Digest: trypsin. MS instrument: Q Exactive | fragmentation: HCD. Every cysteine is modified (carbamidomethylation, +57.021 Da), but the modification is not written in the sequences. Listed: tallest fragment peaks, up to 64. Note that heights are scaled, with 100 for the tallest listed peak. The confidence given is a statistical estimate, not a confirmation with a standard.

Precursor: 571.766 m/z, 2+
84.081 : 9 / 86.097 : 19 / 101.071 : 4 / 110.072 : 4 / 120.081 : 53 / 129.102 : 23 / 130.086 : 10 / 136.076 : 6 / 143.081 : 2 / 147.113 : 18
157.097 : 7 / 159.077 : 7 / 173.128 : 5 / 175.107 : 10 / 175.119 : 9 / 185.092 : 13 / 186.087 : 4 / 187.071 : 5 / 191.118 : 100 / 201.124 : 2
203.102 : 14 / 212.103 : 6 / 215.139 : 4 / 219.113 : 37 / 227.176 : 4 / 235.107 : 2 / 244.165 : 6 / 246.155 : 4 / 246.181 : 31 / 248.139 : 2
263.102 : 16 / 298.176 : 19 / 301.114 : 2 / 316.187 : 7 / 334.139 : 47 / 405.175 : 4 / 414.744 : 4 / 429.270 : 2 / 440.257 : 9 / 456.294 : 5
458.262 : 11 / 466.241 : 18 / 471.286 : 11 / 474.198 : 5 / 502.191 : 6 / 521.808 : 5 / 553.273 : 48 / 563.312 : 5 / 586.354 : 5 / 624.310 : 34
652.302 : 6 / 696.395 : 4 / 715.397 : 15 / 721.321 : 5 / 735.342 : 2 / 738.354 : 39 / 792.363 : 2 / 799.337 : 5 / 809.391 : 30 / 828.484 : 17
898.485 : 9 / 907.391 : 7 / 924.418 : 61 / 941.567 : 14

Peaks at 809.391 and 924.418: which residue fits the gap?
The distance between the peaks is 115.027, which fits the residue mass of aspartate (D), 115.027.

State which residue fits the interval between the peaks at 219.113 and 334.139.
Difference 115.026, in line with aspartate (D) (residue mass 115.027).

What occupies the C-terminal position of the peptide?
Arginine, written R.

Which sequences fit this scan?
AFDANASGYAR (confident, 99%)

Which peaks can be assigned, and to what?
120.08 = immonium F | 136.08 = immonium Y | 159.08 = int. AS | 175.12 = y1 | 186.09 = int. AN | 187.07 = int. DA | 191.12 = a2 | 219.11 = b2 | 235.11 = int. YA | 246.16 = y2 | 263.10 = int. FD | 301.11 = int. DAN | 334.14 = b3 | 405.18 = b4 | 466.24 = y4 | 502.19 = b5-NH3 | 553.27 = y5 | 624.31 = y6 | 721.32 = y7-NH3 | 738.35 = y7 | 792.36 = y8-NH3 | 809.39 = y8 | 907.39 = y9-NH3 | 924.42 = y9
Likely also present: TTLLEKPDVK/2 at m/z 572.34, with 147.11 = y1 | 203.10 = b2 | 246.18 = y2 | 316.19 = b3 | 429.27 = b4 | 458.26 = y4 | 586.35 = y5 | 715.40 = y6 | 828.48 = y7 | 898.49 = b8 | 941.57 = y8